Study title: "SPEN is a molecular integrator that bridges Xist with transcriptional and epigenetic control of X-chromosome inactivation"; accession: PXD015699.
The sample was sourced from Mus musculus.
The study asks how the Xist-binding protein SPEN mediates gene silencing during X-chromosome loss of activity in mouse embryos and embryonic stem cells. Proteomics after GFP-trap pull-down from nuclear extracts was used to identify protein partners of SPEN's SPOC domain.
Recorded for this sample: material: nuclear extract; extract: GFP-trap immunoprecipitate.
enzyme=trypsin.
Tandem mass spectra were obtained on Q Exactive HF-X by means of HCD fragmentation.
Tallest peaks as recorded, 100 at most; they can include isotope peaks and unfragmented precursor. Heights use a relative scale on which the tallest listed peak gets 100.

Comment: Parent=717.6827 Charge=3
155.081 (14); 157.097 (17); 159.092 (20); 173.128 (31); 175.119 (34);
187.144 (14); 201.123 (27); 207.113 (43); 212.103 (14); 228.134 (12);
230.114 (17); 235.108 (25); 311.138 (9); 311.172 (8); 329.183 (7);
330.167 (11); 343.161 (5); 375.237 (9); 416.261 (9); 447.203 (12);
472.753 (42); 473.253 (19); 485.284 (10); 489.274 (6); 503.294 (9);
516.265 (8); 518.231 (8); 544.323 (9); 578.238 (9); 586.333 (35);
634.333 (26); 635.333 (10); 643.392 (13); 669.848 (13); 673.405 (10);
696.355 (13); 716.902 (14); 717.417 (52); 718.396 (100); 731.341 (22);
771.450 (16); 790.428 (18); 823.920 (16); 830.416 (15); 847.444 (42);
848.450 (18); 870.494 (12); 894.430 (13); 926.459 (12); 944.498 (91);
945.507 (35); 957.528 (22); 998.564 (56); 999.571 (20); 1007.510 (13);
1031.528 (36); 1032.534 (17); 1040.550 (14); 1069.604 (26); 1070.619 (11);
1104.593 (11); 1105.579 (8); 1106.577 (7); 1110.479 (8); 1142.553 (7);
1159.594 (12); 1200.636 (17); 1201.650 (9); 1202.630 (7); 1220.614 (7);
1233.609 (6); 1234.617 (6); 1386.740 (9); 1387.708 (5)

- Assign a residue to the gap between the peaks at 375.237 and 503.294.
  That is a gap of 128.057, so it matches glutamine (Q) (residue mass 128.059).

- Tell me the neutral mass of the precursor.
  By the relation M = (m/z − 1.00728) × 3, M is 2150.026 Da.

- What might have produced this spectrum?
  1. GVTQSLGSMMQSPGGVMQSLR, 0.99

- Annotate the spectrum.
  175.12 -> y1 | 375.24 -> y3 | 503.29 -> y4 | 634.33 -> y5 | 790.43 -> y7 | 847.44 -> y8 | 944.50 -> y9 | 472.75 -> y9++ | 1031.53 -> y10 | 516.27 -> y10++ | 1159.59 -> y11 | 157.10 -> b2 | 485.28 -> y4-H2O | 830.42 -> y8-NH3 | 1142.55 -> y11-NH3 | 212.10 -> int. PGG | 311.17 -> int. PGGV | 329.18 -> int. VTQ | 473.25 -> y9++ isotope | 635.33 -> y5 isotope | 848.45 -> y8 isotope | 945.51 -> y9 isotope | 1032.53 -> y10 isotope
Likely also present: SLEFWQVQGLAR/2 at m/z 717.38, with 201.12 -> b2 | 330.17 -> b3 | 416.26 -> y4 | 544.32 -> y5 | 643.39 -> y6 | 771.45 -> y7 | 957.53 -> y8 | 1104.59 -> y9